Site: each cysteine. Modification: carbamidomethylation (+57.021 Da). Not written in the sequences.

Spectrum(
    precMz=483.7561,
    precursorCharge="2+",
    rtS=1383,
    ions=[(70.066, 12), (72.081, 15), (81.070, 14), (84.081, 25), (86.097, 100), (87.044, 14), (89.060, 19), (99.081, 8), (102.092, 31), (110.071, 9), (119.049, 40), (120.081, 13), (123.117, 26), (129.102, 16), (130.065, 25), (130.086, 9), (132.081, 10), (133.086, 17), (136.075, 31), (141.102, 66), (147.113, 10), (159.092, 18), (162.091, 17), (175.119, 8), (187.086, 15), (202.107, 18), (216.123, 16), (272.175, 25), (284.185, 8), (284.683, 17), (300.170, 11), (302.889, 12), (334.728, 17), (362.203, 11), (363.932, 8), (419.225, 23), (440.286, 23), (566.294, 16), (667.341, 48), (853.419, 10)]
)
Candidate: LWTFGGGTK
Estimated confidence: 0.99
Mods: none | Molecular formula: C46H67N11O12 | Theoretical neutral mass: 965.4971 Da | Mass error: +0.6 ppm | Explained intensity: 40% | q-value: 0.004 | Peptide ends: one end was not made by the enzyme | Order not fixed by the main ion series: G6-T8
Peak annotations: 84.081 -> immonium K-NH3, 86.097 -> immonium L/I, 120.081 -> immonium F, 129.102 -> y1-H2O, 130.086 -> y1-NH3, 147.113 -> y1, 159.092 -> immonium W, 272.175 -> a2, 300.170 -> b2, 362.203 -> y4, 419.225 -> y5, 566.294 -> y6, 667.341 -> y7, 853.419 -> y8

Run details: In terms of species, the sample is from Mus musculus. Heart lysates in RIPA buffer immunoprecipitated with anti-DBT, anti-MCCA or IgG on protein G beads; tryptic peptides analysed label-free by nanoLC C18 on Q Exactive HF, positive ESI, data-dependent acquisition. Sample details: treatment: IgG control pull-down. For digestion, trypsin was used. Fragmentation mode: HCD.